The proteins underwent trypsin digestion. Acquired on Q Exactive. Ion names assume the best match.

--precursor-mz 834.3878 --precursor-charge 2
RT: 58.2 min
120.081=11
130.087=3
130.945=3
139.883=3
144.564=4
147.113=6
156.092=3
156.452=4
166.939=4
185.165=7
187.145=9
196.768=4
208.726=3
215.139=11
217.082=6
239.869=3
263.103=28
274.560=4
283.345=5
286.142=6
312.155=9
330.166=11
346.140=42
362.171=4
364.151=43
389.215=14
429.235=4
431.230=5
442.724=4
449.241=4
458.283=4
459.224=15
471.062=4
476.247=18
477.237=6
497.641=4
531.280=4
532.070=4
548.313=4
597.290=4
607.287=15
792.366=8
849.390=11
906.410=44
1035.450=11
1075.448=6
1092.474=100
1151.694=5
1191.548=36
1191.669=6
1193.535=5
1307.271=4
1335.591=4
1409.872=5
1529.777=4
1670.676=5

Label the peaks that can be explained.
y(1): 147.113
y(4): 389.215
y(5): 476.247
y(6): 607.287
y(8): 792.366
y(9): 849.390
y(10): 906.410
y(11): 1035.450
y(12): 1092.474
y(13): 1191.548
b(2): 263.103
b(3): 364.151
b(4): 477.237
y(1)-NH3: 130.087
y(12)-NH3: 1075.448
b(3)-H2O: 346.140
b(4)-H2O: 459.224
a(4): 449.241
int. TL-CO: 187.145
int. TL: 215.139
int. DT: 217.082
int. VGE: 286.142
int. DTL-H2O: 312.155
int. DTL: 330.166
int. DTLV: 429.235
imm F: 120.081

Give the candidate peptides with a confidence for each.
1. FDTLVGEGGGQMSGGQK 99%

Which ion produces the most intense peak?
m/z 1092.474 is y(12): the last 12 residues (GEGGGQMSGGQK), charge 1+.

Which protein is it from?
Bile salt export pump (LOC127378842, A0A8C4HBF1), residues 581 to 597.

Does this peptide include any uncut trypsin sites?
No missed sites.